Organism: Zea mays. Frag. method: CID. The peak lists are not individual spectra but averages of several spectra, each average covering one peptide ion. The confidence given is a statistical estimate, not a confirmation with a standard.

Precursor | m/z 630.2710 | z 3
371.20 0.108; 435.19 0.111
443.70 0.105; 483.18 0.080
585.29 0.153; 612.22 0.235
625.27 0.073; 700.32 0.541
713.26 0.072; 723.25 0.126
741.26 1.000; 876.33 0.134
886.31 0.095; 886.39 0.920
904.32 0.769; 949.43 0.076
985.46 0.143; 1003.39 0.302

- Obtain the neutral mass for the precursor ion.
  In daltons, 1887.791, from (m/z − 1.00728) × 3.

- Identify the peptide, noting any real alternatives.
  #1 HSEEEEYVWDDVHSK 99%

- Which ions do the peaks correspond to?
  371.20 is y3 | 435.19 is y7-NH3(2+) | 443.70 is y7(2+) | 483.18 is b4 | 585.29 is y5 | 612.22 is b5 | 700.32 is y6 | 713.26 is a6 | 723.25 is b6-H2O | 741.26 is b6 | 876.33 is a7 | 886.31 is b7-H2O | 886.39 is y7 | 904.32 is b7 | 985.46 is y8 | 1003.39 is b8

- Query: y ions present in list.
  y3, y5, y6, y7 and y8.